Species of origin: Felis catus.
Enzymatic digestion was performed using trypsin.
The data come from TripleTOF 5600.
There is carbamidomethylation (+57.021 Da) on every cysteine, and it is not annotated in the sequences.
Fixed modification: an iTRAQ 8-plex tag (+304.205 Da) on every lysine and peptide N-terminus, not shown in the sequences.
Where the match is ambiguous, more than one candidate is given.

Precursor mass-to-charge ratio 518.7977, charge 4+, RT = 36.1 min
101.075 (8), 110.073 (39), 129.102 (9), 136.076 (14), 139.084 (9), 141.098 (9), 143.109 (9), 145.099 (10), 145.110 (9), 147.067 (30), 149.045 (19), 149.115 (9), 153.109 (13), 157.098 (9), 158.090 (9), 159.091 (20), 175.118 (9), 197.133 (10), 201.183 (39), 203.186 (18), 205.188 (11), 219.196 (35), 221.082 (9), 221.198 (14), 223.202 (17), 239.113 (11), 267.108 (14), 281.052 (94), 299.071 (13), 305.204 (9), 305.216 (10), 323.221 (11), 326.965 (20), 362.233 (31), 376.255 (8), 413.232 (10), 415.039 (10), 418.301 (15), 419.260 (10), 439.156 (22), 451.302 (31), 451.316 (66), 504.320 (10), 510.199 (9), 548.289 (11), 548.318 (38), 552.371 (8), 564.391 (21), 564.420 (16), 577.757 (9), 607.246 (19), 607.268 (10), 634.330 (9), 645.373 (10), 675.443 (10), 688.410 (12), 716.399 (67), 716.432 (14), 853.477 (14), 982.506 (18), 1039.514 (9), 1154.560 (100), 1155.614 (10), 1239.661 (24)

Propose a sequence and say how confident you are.
* GWPAHEGDILQIK: secure

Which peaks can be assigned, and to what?
y1 = 451.32, b1 = 362.23, b2 = 548.32, b3 = 645.37, b4 = 716.40, b5 = 853.48, b6 = 982.51, b7 = 1039.51, b8 = 1154.56, b9²⁺ = 634.33, y3-NH3 = 675.44, y5-NH3²⁺ = 451.30, a4 = 688.41, HEGD internal = 439.16, PAHEGD internal = 607.25, immonium H = 110.07, immonium W = 159.09, cleaved tag = 305.22

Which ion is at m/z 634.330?
The ion b9²⁺ accounts for m/z 634.330: the first 9 residues (GWPAHEGDI), charge 2+.

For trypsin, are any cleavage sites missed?
None.

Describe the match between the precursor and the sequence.
The calculated value is m/z 518.7992, and the resulting error is -2.8 ppm.

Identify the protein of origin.
BEACH domain-containing protein (WDR81, A0ABI8AJJ9), residues 1825 to 1837.